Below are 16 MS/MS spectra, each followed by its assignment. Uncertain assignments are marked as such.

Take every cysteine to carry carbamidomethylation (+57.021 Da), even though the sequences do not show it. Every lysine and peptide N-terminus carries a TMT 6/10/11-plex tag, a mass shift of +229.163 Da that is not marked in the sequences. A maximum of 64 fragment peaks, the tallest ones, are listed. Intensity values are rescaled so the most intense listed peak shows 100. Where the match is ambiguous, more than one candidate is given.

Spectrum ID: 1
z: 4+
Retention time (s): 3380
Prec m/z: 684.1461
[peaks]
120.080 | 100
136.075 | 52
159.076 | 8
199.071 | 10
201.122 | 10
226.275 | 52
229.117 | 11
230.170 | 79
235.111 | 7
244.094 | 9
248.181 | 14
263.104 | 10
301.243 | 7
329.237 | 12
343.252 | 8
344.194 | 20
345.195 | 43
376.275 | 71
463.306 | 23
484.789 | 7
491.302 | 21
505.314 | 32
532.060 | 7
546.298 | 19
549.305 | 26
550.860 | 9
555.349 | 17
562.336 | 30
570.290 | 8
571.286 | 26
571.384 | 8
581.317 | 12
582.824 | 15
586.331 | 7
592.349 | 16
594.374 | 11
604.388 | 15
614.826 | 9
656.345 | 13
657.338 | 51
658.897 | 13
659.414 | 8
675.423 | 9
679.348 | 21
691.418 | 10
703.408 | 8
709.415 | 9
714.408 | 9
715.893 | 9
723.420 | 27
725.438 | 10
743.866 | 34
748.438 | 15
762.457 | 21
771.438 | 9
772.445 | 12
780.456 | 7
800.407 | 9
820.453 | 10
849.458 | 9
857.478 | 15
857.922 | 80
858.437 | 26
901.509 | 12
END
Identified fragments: 120.080 = immonium F | 230.170 = whole tag | 376.275 = y1+ | 491.302 = y2+ | 550.860 = b6++ | 592.349 = y3+ | 594.374 = b7++ | 658.897 = b8++ | 691.418 = y4+ | 714.408 = b9-H2O++ | 723.420 = b9++ | 748.438 = y5+ | 901.509 = b12++
Matches:
  FKPGVISEELQDALGVTDK	98%

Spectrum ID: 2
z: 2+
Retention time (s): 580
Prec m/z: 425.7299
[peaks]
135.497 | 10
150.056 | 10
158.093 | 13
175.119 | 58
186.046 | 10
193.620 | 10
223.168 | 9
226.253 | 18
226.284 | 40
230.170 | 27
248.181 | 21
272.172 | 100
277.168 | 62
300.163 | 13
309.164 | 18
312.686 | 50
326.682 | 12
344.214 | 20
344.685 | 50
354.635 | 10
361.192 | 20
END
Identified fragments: nothing assigned
Matches: none found

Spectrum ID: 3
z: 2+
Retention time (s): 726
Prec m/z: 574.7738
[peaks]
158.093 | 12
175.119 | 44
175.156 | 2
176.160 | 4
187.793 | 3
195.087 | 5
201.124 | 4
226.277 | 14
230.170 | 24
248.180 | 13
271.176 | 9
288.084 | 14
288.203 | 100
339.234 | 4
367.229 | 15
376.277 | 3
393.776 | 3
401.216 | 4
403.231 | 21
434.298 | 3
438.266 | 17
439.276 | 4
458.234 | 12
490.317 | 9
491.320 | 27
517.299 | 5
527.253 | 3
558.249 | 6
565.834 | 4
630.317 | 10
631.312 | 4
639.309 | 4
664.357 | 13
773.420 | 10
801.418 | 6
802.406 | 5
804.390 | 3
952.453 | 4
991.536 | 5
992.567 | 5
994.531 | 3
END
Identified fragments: nothing assigned
Matches: unknown

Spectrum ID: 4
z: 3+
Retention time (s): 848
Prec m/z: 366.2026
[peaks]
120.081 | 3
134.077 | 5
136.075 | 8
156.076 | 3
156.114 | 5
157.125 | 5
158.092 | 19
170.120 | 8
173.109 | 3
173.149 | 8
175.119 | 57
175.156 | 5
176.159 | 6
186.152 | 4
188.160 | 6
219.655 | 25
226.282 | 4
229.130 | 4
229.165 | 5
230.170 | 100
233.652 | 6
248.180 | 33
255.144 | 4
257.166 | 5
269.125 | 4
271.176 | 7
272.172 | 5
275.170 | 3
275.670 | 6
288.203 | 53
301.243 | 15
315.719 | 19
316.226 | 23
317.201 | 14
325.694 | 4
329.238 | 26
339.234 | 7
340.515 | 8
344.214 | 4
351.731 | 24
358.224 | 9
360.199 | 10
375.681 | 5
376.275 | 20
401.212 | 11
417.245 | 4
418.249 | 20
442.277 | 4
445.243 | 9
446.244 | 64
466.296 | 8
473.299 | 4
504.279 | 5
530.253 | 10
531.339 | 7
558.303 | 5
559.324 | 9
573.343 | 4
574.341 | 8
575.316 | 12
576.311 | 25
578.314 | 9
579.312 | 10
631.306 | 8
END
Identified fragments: 230.170 = whole tag | 233.652 = b2++ | 255.144 = y2-NH3+ | 272.172 = y2+ | 275.170 = b3-H2O++ | 301.243 = a1+ | 329.238 = b1+ | 360.199 = precursor-H2O+++ | 375.681 = y6-H2O++ | 401.212 = y3+ | 466.296 = b2+ | 530.253 = y4+ | 631.306 = y5+
Matches:
  VHTEERP	65%
  something else	35%

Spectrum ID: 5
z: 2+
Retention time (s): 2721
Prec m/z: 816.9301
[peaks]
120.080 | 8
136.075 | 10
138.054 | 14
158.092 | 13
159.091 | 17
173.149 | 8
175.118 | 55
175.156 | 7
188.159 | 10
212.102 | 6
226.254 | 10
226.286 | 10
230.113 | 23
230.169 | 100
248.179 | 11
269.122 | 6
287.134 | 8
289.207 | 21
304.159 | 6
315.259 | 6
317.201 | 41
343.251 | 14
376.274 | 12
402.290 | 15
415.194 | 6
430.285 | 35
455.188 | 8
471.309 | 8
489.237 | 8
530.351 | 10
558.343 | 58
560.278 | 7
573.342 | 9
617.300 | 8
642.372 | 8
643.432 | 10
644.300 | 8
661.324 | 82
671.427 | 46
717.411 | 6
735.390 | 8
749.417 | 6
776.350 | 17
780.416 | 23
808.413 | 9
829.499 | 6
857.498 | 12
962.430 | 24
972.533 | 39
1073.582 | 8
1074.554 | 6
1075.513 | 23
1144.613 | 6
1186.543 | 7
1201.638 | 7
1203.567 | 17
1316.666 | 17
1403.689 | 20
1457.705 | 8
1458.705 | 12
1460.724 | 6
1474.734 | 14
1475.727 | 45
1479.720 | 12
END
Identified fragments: nothing assigned
Matches: no confident match

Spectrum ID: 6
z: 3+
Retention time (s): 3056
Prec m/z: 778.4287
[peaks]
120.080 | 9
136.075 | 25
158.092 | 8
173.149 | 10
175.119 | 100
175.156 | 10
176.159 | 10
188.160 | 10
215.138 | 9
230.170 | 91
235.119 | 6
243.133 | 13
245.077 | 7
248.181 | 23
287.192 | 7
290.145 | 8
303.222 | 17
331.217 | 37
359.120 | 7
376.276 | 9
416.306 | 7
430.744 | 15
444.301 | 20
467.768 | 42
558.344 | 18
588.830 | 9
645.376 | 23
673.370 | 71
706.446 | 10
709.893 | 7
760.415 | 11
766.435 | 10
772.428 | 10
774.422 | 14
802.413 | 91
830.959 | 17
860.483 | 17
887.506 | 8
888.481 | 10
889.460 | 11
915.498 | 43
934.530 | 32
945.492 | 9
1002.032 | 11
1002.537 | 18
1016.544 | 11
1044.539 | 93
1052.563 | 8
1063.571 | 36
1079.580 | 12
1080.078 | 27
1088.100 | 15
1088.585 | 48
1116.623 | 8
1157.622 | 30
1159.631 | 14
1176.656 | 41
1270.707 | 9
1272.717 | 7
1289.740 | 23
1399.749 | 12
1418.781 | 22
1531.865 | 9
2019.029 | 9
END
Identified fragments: nothing assigned
Matches: no peptide assigned

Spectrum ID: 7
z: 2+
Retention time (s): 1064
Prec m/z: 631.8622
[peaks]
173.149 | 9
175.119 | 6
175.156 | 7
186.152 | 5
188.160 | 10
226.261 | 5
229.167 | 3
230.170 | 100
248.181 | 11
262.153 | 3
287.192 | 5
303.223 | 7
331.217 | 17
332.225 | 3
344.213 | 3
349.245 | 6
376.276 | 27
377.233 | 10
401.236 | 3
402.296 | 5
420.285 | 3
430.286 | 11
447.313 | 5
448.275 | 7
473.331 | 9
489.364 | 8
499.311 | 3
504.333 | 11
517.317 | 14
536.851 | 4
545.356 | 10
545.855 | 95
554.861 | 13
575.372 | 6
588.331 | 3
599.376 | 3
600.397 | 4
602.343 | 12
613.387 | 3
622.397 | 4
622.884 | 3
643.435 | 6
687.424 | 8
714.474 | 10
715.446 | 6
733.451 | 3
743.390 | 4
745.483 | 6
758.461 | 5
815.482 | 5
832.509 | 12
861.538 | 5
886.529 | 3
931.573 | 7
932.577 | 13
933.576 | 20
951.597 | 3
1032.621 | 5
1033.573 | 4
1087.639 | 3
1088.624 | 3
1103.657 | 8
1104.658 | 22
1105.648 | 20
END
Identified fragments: nothing assigned
Matches: no confident match

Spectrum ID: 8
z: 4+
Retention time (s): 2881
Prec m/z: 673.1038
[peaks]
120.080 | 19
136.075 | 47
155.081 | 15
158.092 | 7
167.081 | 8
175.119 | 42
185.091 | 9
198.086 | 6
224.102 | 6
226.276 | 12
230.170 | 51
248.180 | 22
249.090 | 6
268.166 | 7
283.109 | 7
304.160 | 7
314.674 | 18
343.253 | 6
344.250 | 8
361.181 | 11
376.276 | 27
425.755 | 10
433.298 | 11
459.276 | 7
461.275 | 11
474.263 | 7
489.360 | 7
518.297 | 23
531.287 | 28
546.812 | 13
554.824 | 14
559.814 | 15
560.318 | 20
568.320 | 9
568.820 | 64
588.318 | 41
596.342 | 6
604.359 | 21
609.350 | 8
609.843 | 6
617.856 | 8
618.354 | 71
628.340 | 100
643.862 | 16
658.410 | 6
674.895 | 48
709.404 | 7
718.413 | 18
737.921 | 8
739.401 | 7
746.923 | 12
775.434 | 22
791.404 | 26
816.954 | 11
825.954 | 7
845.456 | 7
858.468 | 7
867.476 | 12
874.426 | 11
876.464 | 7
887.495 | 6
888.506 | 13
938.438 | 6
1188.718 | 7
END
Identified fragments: nothing assigned
Matches: unidentified

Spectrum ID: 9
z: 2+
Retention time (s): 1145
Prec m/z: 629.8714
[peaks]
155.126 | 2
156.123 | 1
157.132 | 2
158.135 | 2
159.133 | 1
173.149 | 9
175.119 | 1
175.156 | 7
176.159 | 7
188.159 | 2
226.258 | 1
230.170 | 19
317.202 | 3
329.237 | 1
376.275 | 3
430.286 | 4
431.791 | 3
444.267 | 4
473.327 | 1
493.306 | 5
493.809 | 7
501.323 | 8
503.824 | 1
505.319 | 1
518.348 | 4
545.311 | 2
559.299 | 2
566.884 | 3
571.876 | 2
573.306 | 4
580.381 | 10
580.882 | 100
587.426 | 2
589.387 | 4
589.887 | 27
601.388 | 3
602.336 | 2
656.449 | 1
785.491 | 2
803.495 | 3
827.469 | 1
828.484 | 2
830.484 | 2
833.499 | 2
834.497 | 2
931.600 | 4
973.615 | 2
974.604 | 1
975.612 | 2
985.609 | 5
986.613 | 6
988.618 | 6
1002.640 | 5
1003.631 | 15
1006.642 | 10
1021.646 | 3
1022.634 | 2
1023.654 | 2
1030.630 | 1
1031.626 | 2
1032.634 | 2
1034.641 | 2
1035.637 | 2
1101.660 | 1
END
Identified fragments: nothing assigned
Matches: unknown

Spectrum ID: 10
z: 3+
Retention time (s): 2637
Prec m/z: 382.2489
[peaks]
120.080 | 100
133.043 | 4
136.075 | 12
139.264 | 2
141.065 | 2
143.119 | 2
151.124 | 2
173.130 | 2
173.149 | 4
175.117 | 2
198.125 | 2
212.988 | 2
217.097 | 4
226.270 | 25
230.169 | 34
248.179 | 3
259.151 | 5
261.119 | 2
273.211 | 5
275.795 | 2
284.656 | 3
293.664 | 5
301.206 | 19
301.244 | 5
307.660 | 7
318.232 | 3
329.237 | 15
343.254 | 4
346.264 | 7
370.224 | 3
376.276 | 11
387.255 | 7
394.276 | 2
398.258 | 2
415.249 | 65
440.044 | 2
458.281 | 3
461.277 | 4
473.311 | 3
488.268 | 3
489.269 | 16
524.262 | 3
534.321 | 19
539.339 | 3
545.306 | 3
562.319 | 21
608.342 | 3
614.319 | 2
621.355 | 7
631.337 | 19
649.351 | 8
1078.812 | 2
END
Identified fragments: nothing assigned
Matches: none found

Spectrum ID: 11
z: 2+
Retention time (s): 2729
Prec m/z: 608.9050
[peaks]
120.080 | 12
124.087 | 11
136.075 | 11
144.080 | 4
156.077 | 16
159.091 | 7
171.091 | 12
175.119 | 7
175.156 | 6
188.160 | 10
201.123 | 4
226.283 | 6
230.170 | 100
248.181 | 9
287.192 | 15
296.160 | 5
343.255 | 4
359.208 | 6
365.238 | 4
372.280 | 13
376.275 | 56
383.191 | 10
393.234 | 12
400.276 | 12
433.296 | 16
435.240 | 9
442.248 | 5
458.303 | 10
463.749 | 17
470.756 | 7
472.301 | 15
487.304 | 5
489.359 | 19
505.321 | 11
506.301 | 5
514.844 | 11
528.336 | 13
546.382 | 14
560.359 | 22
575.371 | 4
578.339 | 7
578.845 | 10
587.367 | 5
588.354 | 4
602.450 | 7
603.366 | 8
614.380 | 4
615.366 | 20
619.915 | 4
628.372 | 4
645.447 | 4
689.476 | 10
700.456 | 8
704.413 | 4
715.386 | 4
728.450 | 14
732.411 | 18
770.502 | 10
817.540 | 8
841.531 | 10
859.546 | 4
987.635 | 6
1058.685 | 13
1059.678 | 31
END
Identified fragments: 230.170 = whole tag | 287.192 = b1+ | 372.280 = a2+ | 376.275 = y1+ | 400.276 = b2+ | 489.359 = y2+ | 528.336 = b3+ | 615.366 = b4+ | 689.476 = y4+ | 700.456 = a5+ | 728.450 = b5+ | 817.540 = y5+ | 841.531 = b6+
Matches:
  GIQSILK	80%
  something else	20%

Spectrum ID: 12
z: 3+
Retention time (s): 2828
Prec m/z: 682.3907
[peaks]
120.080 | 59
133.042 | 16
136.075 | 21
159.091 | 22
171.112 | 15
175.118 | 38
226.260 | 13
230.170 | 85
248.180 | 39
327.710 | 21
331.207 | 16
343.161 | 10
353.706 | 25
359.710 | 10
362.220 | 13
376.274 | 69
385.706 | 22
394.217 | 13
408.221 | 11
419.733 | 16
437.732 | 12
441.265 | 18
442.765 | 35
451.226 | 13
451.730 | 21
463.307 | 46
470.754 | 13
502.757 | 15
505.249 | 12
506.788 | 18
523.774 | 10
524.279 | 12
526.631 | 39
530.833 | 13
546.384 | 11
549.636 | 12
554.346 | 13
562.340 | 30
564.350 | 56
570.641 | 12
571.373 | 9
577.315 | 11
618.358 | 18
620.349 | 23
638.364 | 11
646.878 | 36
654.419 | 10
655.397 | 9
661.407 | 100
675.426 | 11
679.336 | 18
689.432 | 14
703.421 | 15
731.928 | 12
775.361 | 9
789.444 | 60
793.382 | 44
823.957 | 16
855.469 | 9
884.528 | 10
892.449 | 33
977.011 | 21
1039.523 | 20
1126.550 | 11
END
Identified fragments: 230.170 = whole tag | 376.274 = y1+ | 442.765 = b6++ | 506.788 = b7++ | 562.340 = y3+ | 620.349 = b9++ | 675.426 = y4+ | 789.444 = y5-NH3+ | 884.528 = b6+
Matches:
  RGLNVDQLNMLGEK	50%
  something else	50%

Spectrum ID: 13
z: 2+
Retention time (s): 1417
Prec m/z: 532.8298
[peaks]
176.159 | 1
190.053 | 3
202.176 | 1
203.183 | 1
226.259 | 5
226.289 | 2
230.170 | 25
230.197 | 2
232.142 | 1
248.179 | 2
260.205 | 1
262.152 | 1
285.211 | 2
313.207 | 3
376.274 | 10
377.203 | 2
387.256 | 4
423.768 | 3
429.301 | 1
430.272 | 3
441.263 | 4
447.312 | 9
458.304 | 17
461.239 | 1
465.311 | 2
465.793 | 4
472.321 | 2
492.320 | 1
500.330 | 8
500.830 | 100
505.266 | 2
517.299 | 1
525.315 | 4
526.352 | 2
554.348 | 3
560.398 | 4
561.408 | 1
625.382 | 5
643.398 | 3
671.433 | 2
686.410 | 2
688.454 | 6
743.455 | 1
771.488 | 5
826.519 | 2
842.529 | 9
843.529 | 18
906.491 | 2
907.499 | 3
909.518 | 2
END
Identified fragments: nothing assigned
Matches: no confident match

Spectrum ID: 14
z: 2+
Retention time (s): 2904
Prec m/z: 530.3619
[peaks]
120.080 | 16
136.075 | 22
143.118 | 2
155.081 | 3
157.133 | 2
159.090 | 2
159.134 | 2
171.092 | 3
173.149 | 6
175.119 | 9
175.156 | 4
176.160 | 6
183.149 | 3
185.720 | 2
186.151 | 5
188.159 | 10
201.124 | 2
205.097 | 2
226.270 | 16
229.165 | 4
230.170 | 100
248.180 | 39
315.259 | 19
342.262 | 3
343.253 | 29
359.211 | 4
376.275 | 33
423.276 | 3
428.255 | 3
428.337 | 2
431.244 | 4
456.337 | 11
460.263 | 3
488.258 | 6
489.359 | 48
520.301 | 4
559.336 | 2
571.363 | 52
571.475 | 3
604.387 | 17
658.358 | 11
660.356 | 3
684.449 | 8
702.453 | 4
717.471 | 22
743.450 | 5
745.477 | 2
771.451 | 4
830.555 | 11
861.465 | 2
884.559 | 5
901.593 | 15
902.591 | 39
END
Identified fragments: nothing assigned
Matches: no peptide assigned

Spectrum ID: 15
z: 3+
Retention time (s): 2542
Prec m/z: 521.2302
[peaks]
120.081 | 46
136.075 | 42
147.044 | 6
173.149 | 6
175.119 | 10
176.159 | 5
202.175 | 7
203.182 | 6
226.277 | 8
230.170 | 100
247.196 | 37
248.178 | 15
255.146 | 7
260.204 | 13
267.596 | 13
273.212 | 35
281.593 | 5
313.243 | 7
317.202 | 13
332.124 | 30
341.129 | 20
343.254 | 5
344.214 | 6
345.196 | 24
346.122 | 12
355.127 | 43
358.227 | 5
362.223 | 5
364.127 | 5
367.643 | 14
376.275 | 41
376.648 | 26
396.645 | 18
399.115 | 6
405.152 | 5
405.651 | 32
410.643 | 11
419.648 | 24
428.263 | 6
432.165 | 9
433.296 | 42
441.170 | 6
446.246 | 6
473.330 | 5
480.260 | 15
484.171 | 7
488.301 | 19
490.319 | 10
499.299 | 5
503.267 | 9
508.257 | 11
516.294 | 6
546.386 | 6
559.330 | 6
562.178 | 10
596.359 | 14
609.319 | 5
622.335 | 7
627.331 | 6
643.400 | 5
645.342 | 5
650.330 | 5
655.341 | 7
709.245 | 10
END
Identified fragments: nothing assigned
Matches: no reliable match

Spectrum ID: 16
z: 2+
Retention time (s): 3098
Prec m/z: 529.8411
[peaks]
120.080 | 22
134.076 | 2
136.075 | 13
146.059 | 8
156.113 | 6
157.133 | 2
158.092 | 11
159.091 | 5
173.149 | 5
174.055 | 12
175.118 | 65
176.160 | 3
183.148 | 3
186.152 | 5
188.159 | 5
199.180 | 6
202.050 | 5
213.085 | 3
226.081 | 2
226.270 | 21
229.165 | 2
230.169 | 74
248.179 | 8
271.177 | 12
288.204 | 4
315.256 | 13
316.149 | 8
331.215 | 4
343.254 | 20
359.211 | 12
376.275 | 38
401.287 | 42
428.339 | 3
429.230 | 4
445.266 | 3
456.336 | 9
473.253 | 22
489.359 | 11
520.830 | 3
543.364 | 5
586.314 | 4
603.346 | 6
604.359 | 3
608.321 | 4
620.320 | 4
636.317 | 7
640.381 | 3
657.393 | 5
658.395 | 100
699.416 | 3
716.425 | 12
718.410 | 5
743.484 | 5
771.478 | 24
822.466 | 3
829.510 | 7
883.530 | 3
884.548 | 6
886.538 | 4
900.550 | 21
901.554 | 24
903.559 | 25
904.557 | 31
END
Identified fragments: 158.092 = y1-NH3+ | 175.118 = y1+ | 230.169 = whole tag | 271.177 = y2-NH3+ | 288.204 = y2+ | 315.256 = a1+ | 316.149 = internal-ISD | 343.254 = b1+ | 401.287 = y3+ | 428.339 = a2+ | 429.230 = internal-ISDI | 456.336 = b2+ | 520.830 = precursor-H2O++ | 543.364 = b3+ | 586.314 = y5-NH3+ | 603.346 = y5+ | 640.381 = b4-H2O+ | 658.395 = b4+ | 716.425 = y6+ | 743.484 = a5+ | 771.478 = b5+ | 884.548 = b6+
Matches:
  LISDIIR	75%
  something else	25%

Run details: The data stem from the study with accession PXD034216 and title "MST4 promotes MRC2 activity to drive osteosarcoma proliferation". In terms of species, the sample is from Homo sapiens. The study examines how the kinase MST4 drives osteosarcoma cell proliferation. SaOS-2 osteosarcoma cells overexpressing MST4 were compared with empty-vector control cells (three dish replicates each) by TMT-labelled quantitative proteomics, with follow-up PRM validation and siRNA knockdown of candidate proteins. Experimental condition: strain: SaOS-2; material: osteosarcoma cells; tmt mix: MST4 overexpression and empty vector control, three replicates each. Digestion protease: trypsin. Recorded with HCD fragmentation (instrument: Orbitrap Fusion).